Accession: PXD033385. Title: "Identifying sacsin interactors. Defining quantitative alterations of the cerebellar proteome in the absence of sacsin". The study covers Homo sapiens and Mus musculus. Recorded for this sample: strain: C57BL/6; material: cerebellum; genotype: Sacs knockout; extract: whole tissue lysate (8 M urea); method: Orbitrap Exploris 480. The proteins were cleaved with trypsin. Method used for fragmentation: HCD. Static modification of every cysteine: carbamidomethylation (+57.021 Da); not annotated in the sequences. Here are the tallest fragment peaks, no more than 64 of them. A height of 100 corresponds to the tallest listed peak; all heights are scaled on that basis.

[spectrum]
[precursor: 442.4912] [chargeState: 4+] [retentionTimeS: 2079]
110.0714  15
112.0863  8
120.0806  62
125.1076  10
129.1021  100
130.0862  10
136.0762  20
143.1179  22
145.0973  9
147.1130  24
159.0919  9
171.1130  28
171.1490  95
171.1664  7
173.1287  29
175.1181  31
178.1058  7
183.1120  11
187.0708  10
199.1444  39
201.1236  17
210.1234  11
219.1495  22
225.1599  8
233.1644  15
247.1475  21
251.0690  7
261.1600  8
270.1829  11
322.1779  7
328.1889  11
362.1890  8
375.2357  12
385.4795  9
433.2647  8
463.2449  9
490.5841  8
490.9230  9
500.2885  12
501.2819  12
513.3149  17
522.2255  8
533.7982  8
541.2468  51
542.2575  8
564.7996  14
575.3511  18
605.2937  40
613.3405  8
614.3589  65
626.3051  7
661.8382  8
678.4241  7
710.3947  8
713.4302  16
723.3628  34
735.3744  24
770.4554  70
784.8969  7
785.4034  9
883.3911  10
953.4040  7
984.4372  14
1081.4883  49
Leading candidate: VVVFIKPTCPYCRK
ID confidence: 0.99
Chemical formula: C81H131N21O19S2 | Calculated mass: 1765.9372 Da | Cleavages seen: 11 of 13 | Taxon: Mus musculus | Measured neutral mass: 1765.936 Da
Annotated peaks: 147.1130 [y_1+]; 463.2449 [y_3+]; 626.3051 [y_4+]; 723.3628 [y_5+]; 362.1890 [y_5++]; 883.3911 [y_6+]; 984.4372 [y_7+]; 1081.4883 [y_8+]; 541.2468 [y_8++]; 605.2937 [y_9++]; 661.8382 [y_10++]; 735.3744 [y_11++]; 490.5841 [y_11+++]; 784.8969 [y_12++]; 199.1444 [b_2+]; 129.1021 [y_1-H2O+]; 130.0862 [y_1-NH3+]; 171.1490 [a_2+]; 233.1644 [FI-CO internal]; 261.1600 [FI internal]; 112.0863 [immonium R-NH3]; 120.0806 [immonium F]; 136.0762 [immonium Y]; 490.9230 [y_11+++ iso1]; 785.4034 [y_12++ iso1]